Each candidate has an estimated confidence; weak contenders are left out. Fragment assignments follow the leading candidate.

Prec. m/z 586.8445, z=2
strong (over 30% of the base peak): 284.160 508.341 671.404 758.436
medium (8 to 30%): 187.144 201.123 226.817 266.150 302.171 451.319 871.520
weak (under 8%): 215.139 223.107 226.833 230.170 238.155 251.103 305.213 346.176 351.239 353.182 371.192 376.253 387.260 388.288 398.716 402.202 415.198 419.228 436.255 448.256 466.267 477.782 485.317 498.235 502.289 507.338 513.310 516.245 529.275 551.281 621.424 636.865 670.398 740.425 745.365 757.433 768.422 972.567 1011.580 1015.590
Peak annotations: 451.319: y1 | 508.341: y2 | 671.404: y3 | 758.436: y4 | 871.520: y5 | 972.567: y6 | 201.123: b2 | 302.171: b3 | 502.289: b5 | 740.425: y4-H2O | 477.782: y6-H2O++ | 284.160: b3-H2O | 187.144: internal-TI-CO | 215.139: internal-TI | 223.107: internal-SY-CO | 251.103: internal-SY | 305.213: whole tag
Peptide: LSTISYGK[+304.2071]
ID confidence: 0.99
Modifications: a TMTpro tag on K8
Formula: C47[13C]7H90N10[15N]2O16
Calculated mass: 1171.6773 Da
Error: -2.5 ppm
From protein: Peptidoglycan-associated lipoprotein (pal, Q6MQ51)
Species: Bdellovibrio bacteriovorus
Neutral mass: 1171.674 Da

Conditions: Proteins were digested with trypsin. Data acquired on Orbitrap Fusion Lumos.